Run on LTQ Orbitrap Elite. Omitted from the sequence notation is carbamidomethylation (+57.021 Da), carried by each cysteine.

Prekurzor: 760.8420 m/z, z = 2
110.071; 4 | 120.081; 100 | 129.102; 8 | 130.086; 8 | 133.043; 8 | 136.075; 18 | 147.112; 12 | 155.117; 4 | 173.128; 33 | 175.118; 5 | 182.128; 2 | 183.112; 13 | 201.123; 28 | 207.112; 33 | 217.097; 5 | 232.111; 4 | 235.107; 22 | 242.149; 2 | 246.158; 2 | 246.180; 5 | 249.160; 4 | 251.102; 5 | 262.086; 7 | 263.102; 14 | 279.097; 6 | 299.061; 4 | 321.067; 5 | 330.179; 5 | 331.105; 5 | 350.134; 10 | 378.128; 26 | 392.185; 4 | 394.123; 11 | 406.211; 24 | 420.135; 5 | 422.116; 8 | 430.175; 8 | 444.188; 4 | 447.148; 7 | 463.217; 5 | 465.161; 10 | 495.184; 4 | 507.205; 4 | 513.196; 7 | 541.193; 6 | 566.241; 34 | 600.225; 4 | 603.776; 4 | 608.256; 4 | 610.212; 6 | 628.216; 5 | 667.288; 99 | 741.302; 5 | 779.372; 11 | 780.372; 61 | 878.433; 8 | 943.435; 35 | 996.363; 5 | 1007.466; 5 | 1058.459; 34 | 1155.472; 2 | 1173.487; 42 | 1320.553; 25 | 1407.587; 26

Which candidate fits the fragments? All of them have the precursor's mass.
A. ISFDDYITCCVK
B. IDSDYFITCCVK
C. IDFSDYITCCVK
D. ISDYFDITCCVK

Answer: A

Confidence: firm
Ions assigned: imm(F) 120.081 | y5 667.288 | y6 780.372 | y9 1173.487 | y7 943.435 | y8 1058.459 | y4 566.241 | a2 173.128 | int. SF-CO 207.112 | b2 201.123 | y11 1407.587 | int. FDD 378.128 | y10 1320.553 | y3 406.211 | int. SF 235.107 | imm(Y) 136.075 | int. FD 263.102 | b2-H2O 183.112 | y1 147.112 | int. DDY 394.123 | int. SFD 350.134 | int. SFDD 465.161 | int. TCC 422.116 | y1-H2O 129.102 | y1-NH3 130.086 | imm(C(cam)) 133.043 | int. TC 262.086 | int. FDDY 541.193 | int. DY 279.097 | int. SF-H2O 217.097 | b3-H2O 330.179 | y2 246.180 | int. DY-CO 251.102 | int. CCV 420.135 | int. CC 321.067 | b6 741.302 | b4 463.217 | int. DYI 392.185 | int. DDYI 507.205 | y9-H2O 1155.472